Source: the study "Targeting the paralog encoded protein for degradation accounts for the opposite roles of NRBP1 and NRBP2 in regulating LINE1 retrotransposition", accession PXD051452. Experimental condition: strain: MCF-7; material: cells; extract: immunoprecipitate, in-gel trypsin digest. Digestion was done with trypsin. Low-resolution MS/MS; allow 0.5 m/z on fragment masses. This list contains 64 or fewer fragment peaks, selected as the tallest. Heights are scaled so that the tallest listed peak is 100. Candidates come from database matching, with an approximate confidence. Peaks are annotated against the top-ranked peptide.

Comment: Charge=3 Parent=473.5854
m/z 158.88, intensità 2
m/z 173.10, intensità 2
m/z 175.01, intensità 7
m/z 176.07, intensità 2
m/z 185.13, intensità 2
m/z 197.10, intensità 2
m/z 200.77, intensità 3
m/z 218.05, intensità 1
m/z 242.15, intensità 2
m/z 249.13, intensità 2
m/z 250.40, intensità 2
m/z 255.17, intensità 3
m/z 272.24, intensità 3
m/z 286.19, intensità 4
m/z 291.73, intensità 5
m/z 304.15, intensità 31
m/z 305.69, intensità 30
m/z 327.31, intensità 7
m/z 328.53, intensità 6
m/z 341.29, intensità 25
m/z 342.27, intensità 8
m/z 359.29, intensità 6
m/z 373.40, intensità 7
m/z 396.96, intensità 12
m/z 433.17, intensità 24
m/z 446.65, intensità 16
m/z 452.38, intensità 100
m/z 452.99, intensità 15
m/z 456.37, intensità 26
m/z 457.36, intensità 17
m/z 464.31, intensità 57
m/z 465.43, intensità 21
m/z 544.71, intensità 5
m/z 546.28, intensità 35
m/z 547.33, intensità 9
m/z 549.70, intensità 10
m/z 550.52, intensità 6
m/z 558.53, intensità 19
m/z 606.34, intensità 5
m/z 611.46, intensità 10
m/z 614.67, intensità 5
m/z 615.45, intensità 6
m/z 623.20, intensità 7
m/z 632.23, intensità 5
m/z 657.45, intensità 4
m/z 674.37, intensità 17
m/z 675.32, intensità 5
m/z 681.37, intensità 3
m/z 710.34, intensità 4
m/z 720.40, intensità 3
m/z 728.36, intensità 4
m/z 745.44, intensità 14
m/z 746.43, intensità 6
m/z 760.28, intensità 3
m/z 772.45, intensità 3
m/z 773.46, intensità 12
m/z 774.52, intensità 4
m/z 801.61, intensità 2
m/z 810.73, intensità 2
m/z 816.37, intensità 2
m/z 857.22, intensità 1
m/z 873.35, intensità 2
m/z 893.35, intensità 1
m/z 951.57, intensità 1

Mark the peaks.
175.01 → y1 +R
304.15 → y2 +E
433.17 → y3 +E
546.28 → y4 +L
446.65 → y7(2+) +M[+15.9949]AQ
873.35 → b7
558.53 → b9(2+) +LE
286.19 → y2-H2O
549.70 → b9-H2O(2+) or b9-NH3(2+)
674.37 → y5 or b5
745.44 → b6 or y6
547.33 → y4 iso1

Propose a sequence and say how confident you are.
1. RKEIM[+15.9949]AQLEER, very high, 99%

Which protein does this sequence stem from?
Roquin-1 (RC3H1, Q5TC82), residues 758 to 768.